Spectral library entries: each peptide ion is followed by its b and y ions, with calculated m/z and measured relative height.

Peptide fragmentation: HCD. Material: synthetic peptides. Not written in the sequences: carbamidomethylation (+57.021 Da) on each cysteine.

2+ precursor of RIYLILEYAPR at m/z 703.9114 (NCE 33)
175.119	25	y1
270.192	11	b2
272.172	24	y2
343.209	4	y3
433.256	2	b3
451.279	3	b7++
506.272	84	y4
546.340	4	b4
635.315	8	y5
659.424	19	b5
748.399	21	y6
772.508	15	b6
861.483	22	y7
901.551	100	b7
974.567	20	y8
1064.614	30	b8
1135.651	72	b9
1137.630	49	y9
1232.704	10	b10
1250.714	63	y10

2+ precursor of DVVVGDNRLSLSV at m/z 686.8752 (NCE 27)
118.086	15	y1
205.118	40	y2
215.103	79	b2
314.171	77	b3
413.239	13	b4
629.362	12	y12++
855.432	10	b8
960.511	100	y9
1055.548	12	b10
1059.579	75	y10
1158.648	12	y11
1168.632	19	b11

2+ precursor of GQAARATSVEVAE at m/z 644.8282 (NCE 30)
148.060	38	y1
186.087	11	b2
219.098	56	y2
318.166	7	y3
421.728	9	b9++
486.249	42	b10++
535.783	8	b11++
571.302	8	b12++
656.347	11	b7
842.448	24	b9
971.490	100	b10
1070.559	43	b11
1141.596	9	b12

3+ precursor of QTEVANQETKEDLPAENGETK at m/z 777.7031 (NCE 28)
147.113	4	y1
230.114	7	b2
248.160	11	y2
359.156	4	b3
423.204	39	y8++
434.225	4	y4
458.225	2	b4
479.746	2	y9++
529.262	1	b5
548.267	9	y5
665.828	4	y12++
677.310	10	y6
687.313	3	b12++
716.352	8	y13++
748.347	13	y7
780.873	4	y14++
844.902	4	y15++
845.400	100	y8
900.406	2	b8
901.924	19	y16++
937.442	48	y17++
958.484	15	y9
986.977	16	y18++
1042.474	5	b19++
1051.498	25	y19++
1073.511	12	y10
1092.998	2	b20++
1102.022	6	y20++
1202.554	11	y11
1330.649	5	y12
1373.618	1	b12
1431.696	4	y13

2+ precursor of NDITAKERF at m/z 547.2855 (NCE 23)
230.077	44	b2
322.187	8	y2
343.161	48	b3
376.208	8	y6++
432.751	85	y7++
444.209	15	b4
451.230	13	y3
464.746	27	b8++
490.264	22	y8++
515.246	4	b5
579.325	20	y4
650.362	39	y5
751.410	100	y6
772.384	7	b7
864.494	19	y7
979.521	2	y8

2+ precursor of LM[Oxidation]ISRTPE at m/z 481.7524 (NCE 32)
245.113	16	y2
261.127	23	b2
309.176	1	b5++
346.161	2	y3
359.699	1	b6++
374.211	2	b3
425.210	4	y7++
502.262	4	y4
589.294	43	y5
617.344	2	b5
702.378	100	y6
718.392	3	b6
849.413	17	y7

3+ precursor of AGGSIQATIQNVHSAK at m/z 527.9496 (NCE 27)
129.066	40	b2
147.113	6	y1
186.087	15	b3
218.150	6	y2
273.119	21	b4
305.182	21	y3
328.180	1	y6++
386.203	11	b5
392.209	7	y7++
442.241	25	y4
448.751	14	y8++
499.275	36	y9++
514.262	8	b6
534.793	66	y10++
541.309	9	y5
585.299	4	b7
598.823	93	y11++
655.352	71	y6
686.347	3	b8
698.881	23	y13++
727.392	71	y14++
755.902	100	y15++
783.411	43	y7
896.495	23	y8
997.543	30	y9
1068.580	31	y10
1196.638	9	y11

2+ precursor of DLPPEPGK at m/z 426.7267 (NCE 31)
147.113	6	y1
204.134	3	y2
229.118	8	b2
264.145	6	y5++
301.187	35	y3
312.671	100	y6++
430.230	2	y4
527.282	31	y5
624.335	76	y6

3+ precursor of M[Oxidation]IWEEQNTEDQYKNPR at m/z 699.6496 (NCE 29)
175.119	6	y1
261.127	29	b2
272.172	29	y2
386.215	24	y3
403.219	2	y6++
447.206	17	b3
460.733	4	y7++
514.310	10	y4
525.254	4	y8++
575.778	6	y9++
632.799	10	y10++
677.373	10	y5
696.829	16	y11++
761.350	34	y12++
805.432	15	y6
825.871	42	y13++
918.911	100	y14++
920.458	15	y7
975.453	7	y15++
1049.501	10	y8
1150.549	10	y9
1264.592	12	y10
1392.650	4	y11
1521.693	6	y12

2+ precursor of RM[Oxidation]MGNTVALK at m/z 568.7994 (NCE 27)
147.113	56	y1
260.197	44	y2
331.234	33	y3
354.152	11	b6++
403.686	33	b7++
439.205	33	b8++
707.296	22	b6
806.365	33	b7
877.402	100	b8
990.486	56	b9